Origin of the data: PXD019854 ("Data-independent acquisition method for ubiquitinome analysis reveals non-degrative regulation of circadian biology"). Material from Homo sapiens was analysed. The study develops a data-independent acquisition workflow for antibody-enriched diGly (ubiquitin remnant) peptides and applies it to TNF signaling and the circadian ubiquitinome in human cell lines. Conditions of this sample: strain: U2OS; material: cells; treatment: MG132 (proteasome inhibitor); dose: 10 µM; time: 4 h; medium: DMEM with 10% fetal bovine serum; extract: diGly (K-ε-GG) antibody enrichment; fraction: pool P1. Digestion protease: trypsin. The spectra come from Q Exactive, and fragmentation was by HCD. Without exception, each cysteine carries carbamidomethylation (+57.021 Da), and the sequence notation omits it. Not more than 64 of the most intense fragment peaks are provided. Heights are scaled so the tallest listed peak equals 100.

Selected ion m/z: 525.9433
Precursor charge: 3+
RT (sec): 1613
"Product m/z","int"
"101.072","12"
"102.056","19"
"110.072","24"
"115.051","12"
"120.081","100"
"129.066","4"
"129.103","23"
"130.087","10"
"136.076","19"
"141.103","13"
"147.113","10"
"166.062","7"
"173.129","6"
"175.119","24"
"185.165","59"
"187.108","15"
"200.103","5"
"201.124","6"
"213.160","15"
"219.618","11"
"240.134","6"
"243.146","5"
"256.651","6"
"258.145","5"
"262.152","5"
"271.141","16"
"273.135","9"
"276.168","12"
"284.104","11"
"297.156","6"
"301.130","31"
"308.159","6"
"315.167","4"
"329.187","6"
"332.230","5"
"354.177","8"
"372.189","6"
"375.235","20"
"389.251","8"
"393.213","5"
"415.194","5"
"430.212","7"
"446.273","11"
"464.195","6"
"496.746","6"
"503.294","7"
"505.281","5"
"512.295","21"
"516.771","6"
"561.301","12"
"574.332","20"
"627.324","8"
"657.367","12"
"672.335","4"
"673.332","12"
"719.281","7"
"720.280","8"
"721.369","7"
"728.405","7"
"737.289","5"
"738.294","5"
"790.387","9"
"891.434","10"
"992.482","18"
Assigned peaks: 175.12 [y1 +R] | 276.17 [y2 +T] | 375.24 [y3 +V] | 512.30 [y4 +H] | 256.65 [y4++] | 627.32 [y5 +D] | 790.39 [y6 +Y] | 891.43 [y7 +T] | 992.48 [y8 +T] | 496.75 [y8++] | 213.16 [b2 +LV] | 673.33 [y10-H2O++] | 185.17 [a2] | 102.06 [imm. E] | 110.07 [imm. H] | 136.08 [imm. Y]
Putative peptide: LVEK(+114.04)TTYDHVTR
Confidence: 99%
Elemental formula: C68H110N20O23
Calculated mass: 1574.8053 Da
Precursor mass error: +1.8 ppm
Bonds covered: 9 of 11
Source protein: Pseudouridylate synthase TRUB2, mitochondrial (TRUB2, O95900)
Protein's organism: Homo sapiens
Stretches of unproven order: L1-V2, E3-K4